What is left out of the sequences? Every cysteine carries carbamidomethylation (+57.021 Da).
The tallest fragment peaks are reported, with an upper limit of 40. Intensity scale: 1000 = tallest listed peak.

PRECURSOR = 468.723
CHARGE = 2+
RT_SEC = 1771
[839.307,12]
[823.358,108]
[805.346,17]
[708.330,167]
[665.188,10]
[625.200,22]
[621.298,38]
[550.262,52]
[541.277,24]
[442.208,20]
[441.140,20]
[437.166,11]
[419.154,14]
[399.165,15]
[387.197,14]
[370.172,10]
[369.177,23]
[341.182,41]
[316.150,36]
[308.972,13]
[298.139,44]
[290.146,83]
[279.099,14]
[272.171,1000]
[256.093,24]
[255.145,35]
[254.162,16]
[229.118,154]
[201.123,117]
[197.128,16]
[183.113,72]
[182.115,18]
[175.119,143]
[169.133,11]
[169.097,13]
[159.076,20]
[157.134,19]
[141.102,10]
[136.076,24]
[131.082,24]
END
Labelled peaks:
272.171,y2
708.330,y6
229.118,b2
175.119,y1
201.123,a2
823.358,y7
298.139,b3-H2O
621.298,y5
316.150,b3
255.145,y2-NH3
136.076,immonium Y
131.082,int. SA-CO
369.177,b4-H2O
159.076,int. SA
805.346,y7-H2O
254.162,y2-H2O
279.099,int. YD
387.197,y3
437.166,int. DSAY
370.172,y3-NH3
Candidate: LDSAYDPR (almost certain, 99%)
Modifications: none
Molecular formula: C40H61N11O15
Monoisotopic mass: 935.4349 Da
Matched intensity: 80%
Source protein: Inositol polyphosphate 5-phosphatase OCRL (OCRL, Q01968)
Protein positions: 812-819

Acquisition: The biological source of the sample is Homo sapiens. Precursors were fragmented using HCD.